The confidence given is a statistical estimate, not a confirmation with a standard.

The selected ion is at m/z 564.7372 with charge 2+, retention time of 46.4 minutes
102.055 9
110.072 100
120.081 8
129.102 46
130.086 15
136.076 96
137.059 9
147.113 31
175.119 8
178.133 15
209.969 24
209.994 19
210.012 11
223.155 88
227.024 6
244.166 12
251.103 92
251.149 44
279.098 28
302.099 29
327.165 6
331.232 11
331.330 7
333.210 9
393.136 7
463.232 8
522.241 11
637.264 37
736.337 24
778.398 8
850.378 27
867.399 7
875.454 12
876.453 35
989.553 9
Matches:
#1 DYNVDM[+15.9949]MPK, 0.60
#2 DYNVDMM[+15.9949]PK, 0.40
Localization is not certain.
Observed mass: 1127.460 Da
Labelled peaks for the first candidate:
147.113 → y1
244.166 → y2
522.241 → y4
637.264 → y5
736.337 → y6
850.378 → y7
279.098 → b2
393.136 → b3
129.102 → y1-H2O
130.086 → y1-NH3
251.103 → a2
136.076 → imm. Y

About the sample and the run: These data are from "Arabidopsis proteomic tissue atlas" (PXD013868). The sample was taken from Arabidopsis thaliana. Conditions of this sample: strain: Columbia-0; genotype: wild type. Digest: trypsin. Peptides were fragmented with HCD and the spectra were recorded on Q Exactive HF.